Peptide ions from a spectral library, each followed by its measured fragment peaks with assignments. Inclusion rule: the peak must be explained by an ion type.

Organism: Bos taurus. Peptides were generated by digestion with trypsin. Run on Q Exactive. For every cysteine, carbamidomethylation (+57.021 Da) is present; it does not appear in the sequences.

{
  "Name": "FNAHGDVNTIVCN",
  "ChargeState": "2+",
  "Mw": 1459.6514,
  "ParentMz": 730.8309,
  "peaks": [[110.071, 12, "Imm-H"], [133.043, 37, "Imm-C(cam)"], [260.105, 44, "int VC"], [275.080, 28, "y2-18"], [276.064, 38, "y2-17"], [293.090, 100, "y2"], [470.211, 25, "b4"], [741.330, 38, "b7"], [855.374, 26, "b8"], [938.409, 60, "b9-18"], [956.427, 36, "b9"], [1051.492, 27, "b10-18"], [1069.503, 22, "b10"]]
}
P(correct): 99%

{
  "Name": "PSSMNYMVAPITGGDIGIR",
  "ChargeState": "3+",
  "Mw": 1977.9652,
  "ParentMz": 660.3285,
  "peaks": [[136.075, 13, "Imm-Y"], [169.097, 5, "int AP"], [175.118, 16, "y1"], [183.149, 41, "int PI-28"], [187.144, 12, "int IT-28"], [197.128, 27, "int IT-18"], [211.143, 16, "int PI"], [215.138, 17, "int IT"], [312.191, 4, "int PIT"], [345.224, 9, "y3"], [409.154, 10, "int MNY"], [458.307, 55, "y4"], [490.778, 8, "y10-18^2+"], [500.180, 8, "b5-17"], [517.205, 15, "b5"], [630.354, 13, "y6"], [663.243, 14, "b6-17"], [680.268, 38, "b6"], [687.376, 45, "y7"], [788.423, 100, "y8"], [794.284, 9, "b7-17"], [811.309, 26, "b7"], [893.350, 8, "b8-17"], [901.509, 26, "y9"], [910.374, 11, "b8"], [981.415, 9, "b9"], [998.559, 75, "y10"], [1069.595, 12, "y11"]]
}
P(correct): 99%

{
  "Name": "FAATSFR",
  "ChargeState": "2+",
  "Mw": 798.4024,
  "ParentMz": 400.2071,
  "peaks": [[74.060, 6, "Imm-T"], [120.081, 100, "Imm-F"], [158.092, 3, "y1-17"], [175.118, 19, "y1"], [191.117, 25, "a2"], [219.112, 13, "b2"], [510.264, 9, "y4"], [581.302, 26, "y5"], [652.339, 19, "y6"]]
}
P(correct): 98%